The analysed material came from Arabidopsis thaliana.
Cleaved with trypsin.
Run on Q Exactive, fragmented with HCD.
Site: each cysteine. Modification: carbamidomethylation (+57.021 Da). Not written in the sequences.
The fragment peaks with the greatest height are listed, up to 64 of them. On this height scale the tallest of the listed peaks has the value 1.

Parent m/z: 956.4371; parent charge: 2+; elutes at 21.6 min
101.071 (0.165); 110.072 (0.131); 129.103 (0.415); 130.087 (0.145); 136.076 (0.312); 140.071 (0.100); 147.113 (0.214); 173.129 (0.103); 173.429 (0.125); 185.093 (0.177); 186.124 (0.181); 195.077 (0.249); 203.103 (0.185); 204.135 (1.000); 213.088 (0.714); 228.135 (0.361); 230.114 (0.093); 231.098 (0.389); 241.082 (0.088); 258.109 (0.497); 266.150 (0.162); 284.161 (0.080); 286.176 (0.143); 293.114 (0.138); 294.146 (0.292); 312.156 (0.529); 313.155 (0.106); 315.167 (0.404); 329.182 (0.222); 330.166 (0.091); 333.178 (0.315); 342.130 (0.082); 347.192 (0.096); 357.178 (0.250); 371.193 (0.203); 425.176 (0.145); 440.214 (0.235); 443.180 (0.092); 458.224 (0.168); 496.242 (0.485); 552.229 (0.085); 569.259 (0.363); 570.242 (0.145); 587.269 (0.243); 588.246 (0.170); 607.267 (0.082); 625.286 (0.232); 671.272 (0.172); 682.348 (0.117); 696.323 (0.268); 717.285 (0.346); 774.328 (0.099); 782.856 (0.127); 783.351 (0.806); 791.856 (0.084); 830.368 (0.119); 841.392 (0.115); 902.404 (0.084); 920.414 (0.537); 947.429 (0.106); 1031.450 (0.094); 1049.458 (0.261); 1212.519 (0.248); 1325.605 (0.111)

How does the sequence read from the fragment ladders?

The precursor's neutral mass is 1910.860 Da, given m/z 956.4371 and charge 2+.

y series, C-terminal residue first, counted from water plus a proton (19.018):
y1 147.113: +128.095 = K
y2 204.135: +57.022 = G
y3 333.178: +129.043 = E
y4 496.242: +163.064 = Y
y5 625.286: +129.044 = E
y6 696.323: +71.037 = A
y7 783.351: +87.028 = S
y8 920.414: +137.063 = H
y9 1049.458: +129.044 = E
y10 1212.519: +163.061 = Y
y11 1325.605: +113.086 = L/I
MH+ - last y ion: 586.26 = a gap (residues unknown)

The b ladder begins at 1.007 (a proton) and is read from the N-terminus:
b2 231.098: +230.091 = a gap that could be E + T, or M + V
b3 330.166: +99.068 = V
b4 458.224: +128.058 = Q
b5 587.269: +129.045 = E

Putting the steps together: (230.091 Da)VQELYEHSAEYEGK. This is not a full sequence. Read L as L or I.

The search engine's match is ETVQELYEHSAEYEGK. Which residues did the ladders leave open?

ET weighs 230.090, for the gap of 230.091.
Peptide mass: 1910.853 Da (calculated).

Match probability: 0.99
What each peak is: {"101.071": "imm(Q)", "110.072": "imm(H)", "129.103": "y1-H2O", "130.087": "y1-NH3", "136.076": "imm(Y)", "147.113": "y1", "186.124": "y2-H2O", "203.103": "a2", "204.135": "y2", "213.088": "b2-H2O", "228.135": "internal VQ", "230.114": "internal QE-CO", "231.098": "b2", "258.109": "internal QE", "293.114": "internal YE", "312.156": "b3-H2O", "315.167": "y3-H2O", "329.182": "internal TVQ", "330.166": "b3", "333.178": "y3", "357.178": "internal VQE", "371.193": "internal QEL", "425.176": "internal EHSA", "440.214": "b4-H2O", "458.224": "b4", "496.242": "y4", "569.259": "b5-H2O", "570.242": "b5-NH3", "587.269": "b5", "625.286": "y5", "682.348": "b6-H2O", "696.323": "y6", "782.856": "y13-H2O++", "783.351": "y7", "791.856": "y13++", "841.392": "y14++", "902.404": "y8-H2O", "920.414": "y8", "947.429": "parent-H2O++", "1031.450": "y9-H2O", "1049.458": "y9", "1212.519": "y10", "1325.605": "y11"}